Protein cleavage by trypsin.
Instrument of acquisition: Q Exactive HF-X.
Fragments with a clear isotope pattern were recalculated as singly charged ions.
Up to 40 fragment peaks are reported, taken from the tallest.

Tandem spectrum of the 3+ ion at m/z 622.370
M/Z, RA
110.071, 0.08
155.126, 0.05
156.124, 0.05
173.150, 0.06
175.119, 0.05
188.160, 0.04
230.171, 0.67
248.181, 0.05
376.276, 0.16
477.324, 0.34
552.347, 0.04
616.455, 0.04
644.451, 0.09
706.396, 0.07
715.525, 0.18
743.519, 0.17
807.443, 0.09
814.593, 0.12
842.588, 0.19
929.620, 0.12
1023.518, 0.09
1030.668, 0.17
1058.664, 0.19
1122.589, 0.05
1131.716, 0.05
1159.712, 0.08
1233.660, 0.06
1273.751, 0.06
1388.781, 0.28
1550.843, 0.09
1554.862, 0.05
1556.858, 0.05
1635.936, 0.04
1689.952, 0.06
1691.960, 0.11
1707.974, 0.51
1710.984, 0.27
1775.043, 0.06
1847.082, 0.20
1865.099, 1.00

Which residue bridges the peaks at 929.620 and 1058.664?
The step is 129.044; glutamate (E) has residue mass 129.043 and matches it.

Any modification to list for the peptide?
Yep: a TMT 6/10/11-plex tag on the N-terminus, a TMT 6/10/11-plex tag on K2 and a TMT 6/10/11-plex tag on K11.

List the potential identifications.
[+229.1629]-GK[+229.1629]VVSETNDTK[+229.1629]
Estimated probability: 0.99

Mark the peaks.
* 230.171 = tag ion
* 376.276 = y1+
* 477.324 = y2+
* 616.455 = a2+
* 644.451 = b2+
* 706.396 = y4+
* 715.525 = a3+
* 743.519 = b3+
* 807.443 = y5+
* 814.593 = a4+
* 842.588 = b4+
* 929.620 = b5+
* 1023.518 = y7+
* 1030.668 = a6+
* 1058.664 = b6+
* 1122.589 = y8+
* 1131.716 = a7+
* 1159.712 = b7+
* 1273.751 = b8+
* 1388.781 = b9+
* 1865.099 = p+